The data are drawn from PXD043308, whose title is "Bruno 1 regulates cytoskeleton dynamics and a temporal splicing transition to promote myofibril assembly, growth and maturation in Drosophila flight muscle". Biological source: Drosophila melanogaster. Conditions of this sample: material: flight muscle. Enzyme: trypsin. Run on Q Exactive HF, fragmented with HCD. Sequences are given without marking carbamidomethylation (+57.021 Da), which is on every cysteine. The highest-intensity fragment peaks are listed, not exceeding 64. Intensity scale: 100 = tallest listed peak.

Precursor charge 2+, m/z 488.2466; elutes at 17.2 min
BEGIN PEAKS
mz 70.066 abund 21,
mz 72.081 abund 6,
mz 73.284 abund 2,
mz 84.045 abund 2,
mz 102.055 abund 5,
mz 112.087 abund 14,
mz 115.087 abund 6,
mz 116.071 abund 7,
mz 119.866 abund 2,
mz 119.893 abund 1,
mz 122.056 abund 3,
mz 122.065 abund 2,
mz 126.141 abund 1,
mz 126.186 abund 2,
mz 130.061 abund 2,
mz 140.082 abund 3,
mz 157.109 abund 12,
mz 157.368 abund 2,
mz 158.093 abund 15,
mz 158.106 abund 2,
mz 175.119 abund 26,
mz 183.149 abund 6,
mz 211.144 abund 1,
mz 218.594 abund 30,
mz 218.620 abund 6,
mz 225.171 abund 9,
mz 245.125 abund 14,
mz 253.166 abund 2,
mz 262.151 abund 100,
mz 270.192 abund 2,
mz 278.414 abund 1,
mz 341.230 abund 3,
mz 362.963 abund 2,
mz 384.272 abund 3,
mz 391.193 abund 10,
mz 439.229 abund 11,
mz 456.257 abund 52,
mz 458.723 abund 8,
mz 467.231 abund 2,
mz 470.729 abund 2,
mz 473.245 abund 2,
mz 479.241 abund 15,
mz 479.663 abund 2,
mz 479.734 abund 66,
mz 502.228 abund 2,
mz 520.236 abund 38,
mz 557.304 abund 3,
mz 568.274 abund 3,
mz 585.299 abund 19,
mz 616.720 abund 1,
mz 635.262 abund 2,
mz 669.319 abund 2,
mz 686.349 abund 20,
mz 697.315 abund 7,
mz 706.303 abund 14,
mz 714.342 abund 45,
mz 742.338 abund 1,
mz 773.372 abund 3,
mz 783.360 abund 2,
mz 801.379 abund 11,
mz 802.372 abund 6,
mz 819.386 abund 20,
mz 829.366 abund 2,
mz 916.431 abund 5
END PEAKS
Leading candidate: RLADEESR [near certain]
Modified residues: none
Monoisotopic mass: 974.4781 Da
Precursor error: +0.5 ppm
Bond coverage: 7 of 7
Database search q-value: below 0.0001
Neutral mass: 974.479 Da
Order not shown by the fragments: none
Peaks accounted for: 175.119 [y1 +R], 262.151 [y2 +S], 391.193 [y3 +E], 520.236 [y4 +E], 635.262 [y5 +D], 706.303 [y6 +A], 819.386 [y7 +L], 270.192 [b2 +RL], 341.230 [b3 +A], 456.257 [b4 +D], 585.299 [b5 +E], 714.342 [b6 +E], 801.379 [b7 +S], 157.109 [y1-H2O], 158.093 [y1-NH3], 245.125 [y2-NH3], 502.228 [y4-H2O], 253.166 [b2-NH3], 439.229 [b4-NH3], 568.274 [b5-NH3], 697.315 [b6-NH3], 783.360 [b7-H2O], 557.304 [a5], 686.349 [a6], 479.241 [parent-H2O²⁺], 479.734 [parent-NH3²⁺], 84.045 [imm E-H2O], 102.055 [imm E], 112.087 [imm R-NH3]